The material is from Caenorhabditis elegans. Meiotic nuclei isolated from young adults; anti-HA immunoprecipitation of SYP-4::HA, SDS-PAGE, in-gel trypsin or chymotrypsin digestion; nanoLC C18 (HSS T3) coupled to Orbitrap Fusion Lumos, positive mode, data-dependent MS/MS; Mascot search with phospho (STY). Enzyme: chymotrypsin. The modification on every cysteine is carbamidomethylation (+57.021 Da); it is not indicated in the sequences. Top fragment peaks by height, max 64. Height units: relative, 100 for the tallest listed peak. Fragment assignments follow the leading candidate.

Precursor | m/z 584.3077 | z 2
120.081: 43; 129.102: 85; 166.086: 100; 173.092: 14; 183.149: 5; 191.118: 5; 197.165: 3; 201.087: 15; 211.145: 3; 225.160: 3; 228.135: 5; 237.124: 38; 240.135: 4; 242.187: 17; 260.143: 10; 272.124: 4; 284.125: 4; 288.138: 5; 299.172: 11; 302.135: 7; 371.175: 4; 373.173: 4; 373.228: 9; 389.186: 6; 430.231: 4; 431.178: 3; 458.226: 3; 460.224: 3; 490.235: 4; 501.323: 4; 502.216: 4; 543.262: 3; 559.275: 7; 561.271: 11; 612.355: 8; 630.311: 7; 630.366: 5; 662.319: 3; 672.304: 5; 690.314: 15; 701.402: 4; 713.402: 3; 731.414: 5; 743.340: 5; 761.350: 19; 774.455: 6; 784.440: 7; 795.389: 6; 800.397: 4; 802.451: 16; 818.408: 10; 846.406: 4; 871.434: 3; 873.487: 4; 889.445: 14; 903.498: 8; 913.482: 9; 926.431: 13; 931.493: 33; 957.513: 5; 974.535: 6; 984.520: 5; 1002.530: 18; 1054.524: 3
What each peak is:
120.081 imm. F
166.086 y1
173.092 int. TA
201.087 int. AE
225.160 b2-NH3
237.124 y2
242.187 b2
260.143 int. KM
272.124 int. AEA
284.125 int. ETA-H2O
302.135 int. ETA
371.175 int. MKE-H2O
373.173 int. TAEA
373.228 b3
389.186 int. MKE
430.231 int. KETA
431.178 int. ETAE
490.235 int. MKET
501.323 b4
612.355 b5-H2O
630.366 b5
713.402 b6-H2O
731.414 b6
774.455 a7
784.440 b7-H2O
795.389 y7
802.451 b7
903.498 a8
913.482 b8-H2O
926.431 y8
931.493 b8
974.535 a9
984.520 b9-H2O
1002.530 b9
1054.524 y9
First choice: LKMKETAEAF [99%]
Modifications: none
Monoisotopic mass: 1166.6005 Da
From protein: Heat shock protein hsp-1 (hsp-1, P09446)
Protein positions: 126-135
Organism: Caenorhabditis elegans
Observed mass: 1166.601 Da
Stretches of unproven order: none